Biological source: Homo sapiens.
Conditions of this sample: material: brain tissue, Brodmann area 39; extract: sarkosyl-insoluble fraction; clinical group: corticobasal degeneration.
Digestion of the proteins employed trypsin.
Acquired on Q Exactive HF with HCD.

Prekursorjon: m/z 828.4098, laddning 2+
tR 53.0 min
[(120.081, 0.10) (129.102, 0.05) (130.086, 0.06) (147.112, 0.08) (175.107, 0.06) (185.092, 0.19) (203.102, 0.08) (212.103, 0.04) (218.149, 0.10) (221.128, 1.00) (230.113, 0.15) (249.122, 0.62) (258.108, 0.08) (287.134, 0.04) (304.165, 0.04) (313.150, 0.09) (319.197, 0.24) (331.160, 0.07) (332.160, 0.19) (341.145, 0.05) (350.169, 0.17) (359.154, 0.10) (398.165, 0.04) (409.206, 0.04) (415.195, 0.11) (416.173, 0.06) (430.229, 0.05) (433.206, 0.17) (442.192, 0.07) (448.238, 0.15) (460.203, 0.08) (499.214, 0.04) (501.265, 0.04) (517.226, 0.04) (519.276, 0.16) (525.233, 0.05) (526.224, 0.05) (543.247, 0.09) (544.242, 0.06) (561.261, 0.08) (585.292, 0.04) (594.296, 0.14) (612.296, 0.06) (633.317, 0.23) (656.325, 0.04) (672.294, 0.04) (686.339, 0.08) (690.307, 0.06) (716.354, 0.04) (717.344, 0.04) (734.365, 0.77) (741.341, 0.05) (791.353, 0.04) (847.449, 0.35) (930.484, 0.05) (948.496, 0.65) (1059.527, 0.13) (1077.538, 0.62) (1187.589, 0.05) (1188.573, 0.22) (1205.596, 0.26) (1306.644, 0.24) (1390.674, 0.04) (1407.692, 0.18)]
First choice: TFTTQETITNAETAK, firm, 99%
Mass error: +0.0 ppm | Bond coverage: 13 of 14 | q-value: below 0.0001 | Source protein: Glucose-6-phosphate isomerase (GPI, P06744) | Observed mass: 1654.805 Da
Matched peaks:
* 120.081 = immonium F
* 129.102 = y1-H2O
* 130.086 = y1-NH3
* 147.112 = y1
* 175.107 = int TT-CO
* 185.092 = int TT-H2O
* 203.102 = int TT
* 212.103 = int TQ-H2O
* 218.149 = y2
* 221.128 = a2
* 230.113 = int TQ
* 249.122 = b2
* 258.108 = int QE
* 287.134 = int TNA
* 313.150 = int TTQ-H2O
* 319.197 = y3
* 331.160 = int TTQ
* 332.160 = b3-H2O
* 341.145 = int TQE-H2O
* 350.169 = b3
* 359.154 = int TQE
* 416.173 = int TNAE
* 430.229 = y4-H2O
* 433.206 = b4-H2O
* 448.238 = y4
* 460.203 = int TTQE
* 501.265 = y5-H2O
* 519.276 = y5
* 561.261 = b5-H2O
* 594.296 = y11-H2O 2+
* 633.317 = y6
* 690.307 = b6-H2O
* 716.354 = y7-H2O
* 717.344 = y7-NH3
* 734.365 = y7
* 791.353 = b7-H2O
* 847.449 = y8
* 930.484 = y9-H2O
* 948.496 = y9
* 1059.527 = y10-H2O
* 1077.538 = y10
* 1187.589 = y11-H2O
* 1188.573 = y11-NH3
* 1205.596 = y11
* 1306.644 = y12
* 1390.674 = y13-NH3
* 1407.692 = y13